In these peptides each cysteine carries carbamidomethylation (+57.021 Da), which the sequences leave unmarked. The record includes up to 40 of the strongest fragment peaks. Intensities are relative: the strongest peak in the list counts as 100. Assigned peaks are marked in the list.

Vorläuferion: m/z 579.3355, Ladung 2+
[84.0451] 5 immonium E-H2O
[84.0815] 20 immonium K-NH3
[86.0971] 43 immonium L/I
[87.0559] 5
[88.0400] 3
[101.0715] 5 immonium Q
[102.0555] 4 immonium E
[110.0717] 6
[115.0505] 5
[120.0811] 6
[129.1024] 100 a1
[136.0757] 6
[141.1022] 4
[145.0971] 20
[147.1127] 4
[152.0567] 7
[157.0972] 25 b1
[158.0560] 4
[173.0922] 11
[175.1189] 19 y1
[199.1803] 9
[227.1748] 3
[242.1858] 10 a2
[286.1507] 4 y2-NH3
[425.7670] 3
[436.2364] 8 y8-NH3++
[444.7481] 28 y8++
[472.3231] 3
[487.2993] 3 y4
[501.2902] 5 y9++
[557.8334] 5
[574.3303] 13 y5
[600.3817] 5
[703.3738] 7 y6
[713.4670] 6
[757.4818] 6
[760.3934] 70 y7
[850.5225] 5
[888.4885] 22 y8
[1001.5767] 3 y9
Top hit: (+43.01)-LLKGESALQR
Estimated confidence: very strong
Not ruled out: -
Formula: C49H88N16O16
Calculated monoisotopic mass: 1156.6564 Da
Mass error: +0.0 ppm
Cleavages seen: 7 of 9
Protein: Arf-GAP with coiled-coil, ANK repeat and PH domain-containing protein 2 (ACAP2, Q15057)
Position in protein: 395-404
Measured neutral mass: 1156.656 Da

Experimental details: The biological material was derived from Homo sapiens. Sample conditions: material: lung tissue; clinical group: lung squamous cell carcinoma tumor; method: label-free LC-MS/MS, Q Exactive, basic reversed-phase fractionation; fraction: bRPLC fraction 04. Proteins were subjected to digestion with trypsin. Frag. method: HCD.